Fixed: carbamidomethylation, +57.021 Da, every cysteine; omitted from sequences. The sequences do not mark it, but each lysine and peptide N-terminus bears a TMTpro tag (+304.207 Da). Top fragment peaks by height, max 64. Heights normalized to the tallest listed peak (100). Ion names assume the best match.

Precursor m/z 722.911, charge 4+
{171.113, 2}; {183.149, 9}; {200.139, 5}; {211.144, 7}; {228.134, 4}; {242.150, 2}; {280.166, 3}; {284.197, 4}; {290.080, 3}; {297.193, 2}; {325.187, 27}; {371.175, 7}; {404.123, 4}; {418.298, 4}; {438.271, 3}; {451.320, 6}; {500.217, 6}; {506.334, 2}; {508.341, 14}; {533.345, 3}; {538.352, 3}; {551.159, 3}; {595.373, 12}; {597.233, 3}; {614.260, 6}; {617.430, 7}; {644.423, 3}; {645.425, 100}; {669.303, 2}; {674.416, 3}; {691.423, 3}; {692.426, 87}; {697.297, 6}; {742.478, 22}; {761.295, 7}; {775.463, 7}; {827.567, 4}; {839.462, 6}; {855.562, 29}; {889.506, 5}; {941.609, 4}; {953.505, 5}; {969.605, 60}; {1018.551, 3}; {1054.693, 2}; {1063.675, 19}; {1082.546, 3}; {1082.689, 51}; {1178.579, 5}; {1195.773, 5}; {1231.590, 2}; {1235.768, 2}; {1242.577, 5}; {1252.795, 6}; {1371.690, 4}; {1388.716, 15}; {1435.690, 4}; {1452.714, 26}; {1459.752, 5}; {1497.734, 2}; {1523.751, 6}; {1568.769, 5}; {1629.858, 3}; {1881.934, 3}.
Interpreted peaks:
| m/z | ion |
|---|---|
| 451.320 | y1 +K |
| 508.341 | y2 +G |
| 595.373 | y3 +S |
| 692.426 | y4 +P |
| 839.462 | y5 +M(+15.99) |
| 953.505 | y6 +N |
| 1082.546 | y7 +E |
| 1242.577 | y8 +C |
| 1452.714 | y10 +PL |
| 1523.751 | y11 +A |
| 418.298 | b1 +L |
| 645.425 | b3 +NL |
| 742.478 | b4 +P |
| 855.562 | b5 +I |
| 969.605 | b6 +N |
| 1082.689 | b7 +I |
| 1195.773 | b8 +I |
| 1252.795 | b9 +G |
| 674.416 | y4-H2O |
| 775.463 | y5-CH4SO |
| 889.506 | y6-CH4SO |
| 1018.551 | y7-CH4SO |
| 1178.579 | y8-CH4SO |
| 1388.716 | y10-CH4SO |
| 1435.690 | y10-NH3 |
| 1459.752 | y11-CH4SO |
| 1629.858 | y13-CH4SO |
| 1235.768 | b9-NH3 |
| 617.430 | a3 |
| 827.567 | a5 |
| 941.609 | a6 |
| 1054.693 | a7 |
| 171.113 | int. IG |
| 183.149 | int. LP-CO |
| 200.139 | int. NL-CO |
| 211.144 | int. LP |
| 228.134 | int. NL |
| 242.150 | int. GLA |
| 284.197 | int. IIG |
| 290.080 | int. CE |
| 325.187 | int. NLP |
| 371.175 | int. PLC |
| 404.123 | int. CEN |
| 438.271 | int. NLPI |
| 500.217 | int. PLCE |
| 551.159 | int. CENM(+15.99) |
| 614.260 | int. PLCEN |
| 761.295 | int. PLCENM(+15.99) |
What it could be:
  LNLPINIIGLAPLCENM(+15.99)PSGK, probability 0.99
PTMs: oxidation on M17
Cleavages seen: 18 of 20
Protein: Cytosol aminopeptidase (Lap3, Q68FS4)
Position in protein: 322-342
Protein's organism: Rattus norvegicus
Measured neutral mass: 2887.615 Da
Order taken from the database: N2-L3, P12-L13

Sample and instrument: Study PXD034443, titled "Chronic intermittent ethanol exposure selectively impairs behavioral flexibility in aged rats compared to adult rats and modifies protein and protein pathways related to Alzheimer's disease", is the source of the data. Source species: Rattus norvegicus. Conditions of this sample: material: hippocampus; time: aged (70 weeks old at start); tmt mix: ethanol gavage and water gavage rats; fraction: 23. Enzyme used for proteolysis: trypsin. MS/MS acquired on Q Exactive HF.